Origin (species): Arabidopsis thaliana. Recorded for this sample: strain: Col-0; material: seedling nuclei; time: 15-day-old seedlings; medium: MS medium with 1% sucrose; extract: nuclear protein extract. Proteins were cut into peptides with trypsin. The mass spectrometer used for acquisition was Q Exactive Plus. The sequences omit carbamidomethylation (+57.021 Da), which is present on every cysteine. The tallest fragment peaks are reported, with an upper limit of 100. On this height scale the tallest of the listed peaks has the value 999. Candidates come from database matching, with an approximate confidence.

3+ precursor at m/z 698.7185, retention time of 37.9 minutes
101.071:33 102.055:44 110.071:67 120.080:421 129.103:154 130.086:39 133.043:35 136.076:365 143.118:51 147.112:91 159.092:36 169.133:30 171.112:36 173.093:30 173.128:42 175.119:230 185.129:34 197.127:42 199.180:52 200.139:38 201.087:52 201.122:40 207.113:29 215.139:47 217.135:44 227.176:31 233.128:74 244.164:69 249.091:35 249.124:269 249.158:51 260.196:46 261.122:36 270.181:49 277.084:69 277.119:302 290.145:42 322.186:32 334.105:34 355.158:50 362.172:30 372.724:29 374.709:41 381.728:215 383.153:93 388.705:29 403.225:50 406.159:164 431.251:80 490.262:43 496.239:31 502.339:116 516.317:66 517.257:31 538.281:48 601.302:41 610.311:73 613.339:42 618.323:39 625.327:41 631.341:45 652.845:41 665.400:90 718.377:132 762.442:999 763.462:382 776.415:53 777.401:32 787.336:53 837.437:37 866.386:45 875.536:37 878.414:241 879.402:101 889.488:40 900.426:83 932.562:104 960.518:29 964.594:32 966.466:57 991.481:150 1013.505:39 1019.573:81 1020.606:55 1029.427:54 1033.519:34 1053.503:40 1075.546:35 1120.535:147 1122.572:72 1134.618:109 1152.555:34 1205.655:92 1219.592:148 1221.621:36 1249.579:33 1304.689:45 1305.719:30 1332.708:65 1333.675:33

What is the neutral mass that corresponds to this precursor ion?
Evaluating 3 × (m/z − 1.00728) gives 2093.134 Da.

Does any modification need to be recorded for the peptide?
No.

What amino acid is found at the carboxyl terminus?
It is arginine (R).

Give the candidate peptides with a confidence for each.
RKAEQYLADSGIPYTIIR - very strong

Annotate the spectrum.
y6 = 762.442, Imm-Y = 136.076, y1 = 175.119, y6^2+ = 381.728, b11 = 1219.592, y4 = 502.339, y10 = 1134.618, y8 = 932.562, y11 = 1205.655, y5 = 665.400, y9 = 1019.573, b11^2+ = 610.311, b12 = 1332.708, b6 = 776.415, b9^2+ = 538.281, a12 = 1304.689, Imm-E = 102.055, b5 = 613.339, b11-H2O^2+ = 601.302, b7 = 889.488, y7 = 875.536, b9 = 1075.546, Imm-Q = 101.071, internal PYT = 362.172, y6-H2O^2+ = 372.724, b8 = 960.518, b6^2+ = 388.705